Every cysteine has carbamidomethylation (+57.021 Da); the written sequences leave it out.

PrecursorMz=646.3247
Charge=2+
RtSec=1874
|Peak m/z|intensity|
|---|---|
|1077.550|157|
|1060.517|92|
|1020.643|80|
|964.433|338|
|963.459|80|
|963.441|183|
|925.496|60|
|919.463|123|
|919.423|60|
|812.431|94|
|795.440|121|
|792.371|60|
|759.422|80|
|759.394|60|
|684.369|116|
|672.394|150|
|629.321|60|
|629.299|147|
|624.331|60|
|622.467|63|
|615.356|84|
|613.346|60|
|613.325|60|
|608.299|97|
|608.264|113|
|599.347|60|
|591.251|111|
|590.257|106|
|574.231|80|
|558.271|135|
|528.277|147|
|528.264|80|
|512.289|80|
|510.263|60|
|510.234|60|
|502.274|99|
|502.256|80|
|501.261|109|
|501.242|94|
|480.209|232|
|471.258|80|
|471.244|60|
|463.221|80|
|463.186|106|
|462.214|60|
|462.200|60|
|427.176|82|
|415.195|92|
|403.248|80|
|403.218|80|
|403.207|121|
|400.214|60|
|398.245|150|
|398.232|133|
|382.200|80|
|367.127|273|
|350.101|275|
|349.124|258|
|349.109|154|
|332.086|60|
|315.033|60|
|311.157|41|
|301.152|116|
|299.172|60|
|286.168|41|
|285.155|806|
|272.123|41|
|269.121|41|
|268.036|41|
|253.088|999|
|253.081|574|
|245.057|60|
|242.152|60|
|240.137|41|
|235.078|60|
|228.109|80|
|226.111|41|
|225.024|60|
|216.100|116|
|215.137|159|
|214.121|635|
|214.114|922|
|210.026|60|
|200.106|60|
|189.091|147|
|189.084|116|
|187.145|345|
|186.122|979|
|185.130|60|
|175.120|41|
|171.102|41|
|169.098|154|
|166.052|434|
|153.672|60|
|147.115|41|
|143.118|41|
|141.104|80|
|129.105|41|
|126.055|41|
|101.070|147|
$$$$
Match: NVALNTAQINSM(ox)
Confidence: 90%
Precursor error: +8.5 ppm; Bonds covered: 10 of 11; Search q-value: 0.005; Measured neutral mass: 1290.635 Da; Cleavage: one end was not made by the enzyme; Order not fixed by the main ion series: N1-V2
Ions assigned: 101.070 imm Q, 166.052 y1, 185.130 AL internal, 186.122 a2, 189.084 y2-CH4SO, 200.106 AQ internal, 214.121 b2, 216.100 NT internal, 235.078 y2-H2O, 242.152 QI internal, 253.088 y2, 285.155 b3, 299.172 ALN internal, 301.152 TAQ internal, 349.124 y3-H2O, 350.101 y3-NH3, 367.127 y3, 398.232 VALN internal, 398.245 b4, 400.214 ALNT internal, 415.195 NTAQ internal, 462.200 y4-H2O, 463.186 y4-NH3, 480.209 y4, 512.289 b5, 590.257 y5-H2O, 591.251 y5-NH3, 608.264 y5, 613.325 b6, 684.369 b7, 812.431 b8, 925.496 b9, 1060.517 y10-H2O

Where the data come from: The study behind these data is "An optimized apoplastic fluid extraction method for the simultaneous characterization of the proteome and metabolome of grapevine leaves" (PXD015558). The origin of the sample is Vitis vinifera. Apoplastic fluid from vacuum-infiltrated leaves; proteins precipitated with ammonium acetate in methanol, separated by 1D gel into two fractions, in-gel trypsin digestion; nanoLC425 Eksigent coupled to a TripleTOF 6600, search against NCBI Vitis vinifera. enzyme=trypsin. Source instrument: TripleTOF 6600.